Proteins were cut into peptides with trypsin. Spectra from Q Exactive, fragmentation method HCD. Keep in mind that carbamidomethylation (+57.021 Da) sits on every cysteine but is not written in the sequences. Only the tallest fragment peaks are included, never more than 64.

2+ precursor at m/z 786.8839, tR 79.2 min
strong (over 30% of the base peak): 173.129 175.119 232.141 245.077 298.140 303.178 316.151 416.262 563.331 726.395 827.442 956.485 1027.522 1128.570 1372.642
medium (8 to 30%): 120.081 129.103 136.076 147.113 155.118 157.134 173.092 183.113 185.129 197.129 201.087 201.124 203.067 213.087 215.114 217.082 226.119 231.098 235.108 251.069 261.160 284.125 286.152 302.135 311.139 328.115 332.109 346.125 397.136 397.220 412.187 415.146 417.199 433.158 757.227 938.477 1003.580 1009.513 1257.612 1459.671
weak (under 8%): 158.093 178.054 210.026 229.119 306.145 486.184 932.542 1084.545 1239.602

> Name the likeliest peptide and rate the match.
1. LSDETAETYFLAGR | very high

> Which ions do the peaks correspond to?
  120.081 imm(F)
  136.076 imm(Y)
  157.134 internal-LA-CO
  158.093 y1-NH3+
  173.092 internal-TA
  173.129 a2+
  175.119 y1+
  183.113 b2-H2O+
  185.129 internal-LA
  201.087 internal-AE
  201.124 b2+
  203.067 internal-SD
  213.087 internal-ET-H2O
  215.114 y2-NH3+
  217.082 internal-DE-CO
  231.098 internal-ET
  232.141 y2+
  245.077 internal-DE
  261.160 internal-FL
  284.125 internal-ETA-H2O
  286.152 y3-NH3+
  298.140 b3-H2O+
  302.135 internal-ETA
  303.178 y3+
  311.139 internal-YF
  316.151 b3+
  328.115 internal-DET-H2O
  332.109 internal-SDE
  346.125 internal-DET
  412.187 internal-TYF
  416.262 y4+
  433.158 internal-SDET
  563.331 y5+
  726.395 y6+
  827.442 y7+
  938.477 y8-H2O+
  956.485 y8+
  1009.513 y9-H2O+
  1027.522 y9+
  1128.570 y10+
  1239.602 y11-H2O+
  1257.612 y11+
  1372.642 y12+
  1459.671 y13+